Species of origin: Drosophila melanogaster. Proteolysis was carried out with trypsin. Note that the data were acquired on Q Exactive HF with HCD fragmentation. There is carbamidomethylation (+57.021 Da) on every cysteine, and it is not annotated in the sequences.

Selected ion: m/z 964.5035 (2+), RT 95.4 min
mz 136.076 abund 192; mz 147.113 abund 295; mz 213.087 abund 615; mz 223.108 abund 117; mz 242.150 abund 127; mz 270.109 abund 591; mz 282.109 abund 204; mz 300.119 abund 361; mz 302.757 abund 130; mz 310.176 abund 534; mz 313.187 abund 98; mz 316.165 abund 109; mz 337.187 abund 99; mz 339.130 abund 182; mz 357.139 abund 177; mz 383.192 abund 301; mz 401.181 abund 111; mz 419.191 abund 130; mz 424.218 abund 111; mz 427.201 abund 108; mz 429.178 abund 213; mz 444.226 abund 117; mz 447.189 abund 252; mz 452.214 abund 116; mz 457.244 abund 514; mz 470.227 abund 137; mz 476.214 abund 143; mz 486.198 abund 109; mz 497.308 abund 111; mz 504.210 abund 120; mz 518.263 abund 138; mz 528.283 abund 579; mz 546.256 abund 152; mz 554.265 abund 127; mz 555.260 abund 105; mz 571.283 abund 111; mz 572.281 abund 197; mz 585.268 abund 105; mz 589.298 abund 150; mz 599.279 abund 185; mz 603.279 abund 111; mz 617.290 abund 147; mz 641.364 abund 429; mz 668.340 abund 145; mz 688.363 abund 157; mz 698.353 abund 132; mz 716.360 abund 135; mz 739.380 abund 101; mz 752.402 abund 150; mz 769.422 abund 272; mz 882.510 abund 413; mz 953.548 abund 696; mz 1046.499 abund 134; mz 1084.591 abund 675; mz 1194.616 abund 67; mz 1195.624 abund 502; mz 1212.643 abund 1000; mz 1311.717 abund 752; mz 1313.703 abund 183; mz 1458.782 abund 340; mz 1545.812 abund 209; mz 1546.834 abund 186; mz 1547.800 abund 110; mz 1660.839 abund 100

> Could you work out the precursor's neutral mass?
In daltons, 1926.992, from (m/z − 1.00728) × 2.

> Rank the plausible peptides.
LGPDSFVQMALQLAFYK [very high]

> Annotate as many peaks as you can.
136.076 = imm Y, 147.113 = y1, 213.087 = internal PD, 242.150 = internal LQ, 270.109 = internal GPD, 282.109 = internal PDS-H2O, 300.119 = internal PDS, 310.176 = y2, 313.187 = internal ALQ, 357.139 = internal GPDS, 383.192 = b4, 444.226 = internal QMAL, 447.189 = internal PDSF, 452.214 = b5-H2O, 457.244 = y3, 470.227 = b5, 528.283 = y4, 546.256 = internal PDSFV, 589.298 = a6, 599.279 = b6-H2O, 617.290 = b6, 641.364 = y5, 688.363 = a7, 698.353 = b7-H2O, 716.360 = b7, 752.402 = y6-NH3, 769.422 = y6, 882.510 = y7, 953.548 = y8, 1046.499 = b10, 1084.591 = y9, 1195.624 = y10-NH3, 1212.643 = y10, 1311.717 = y11, 1458.782 = y12, 1545.812 = y13, 1660.839 = y14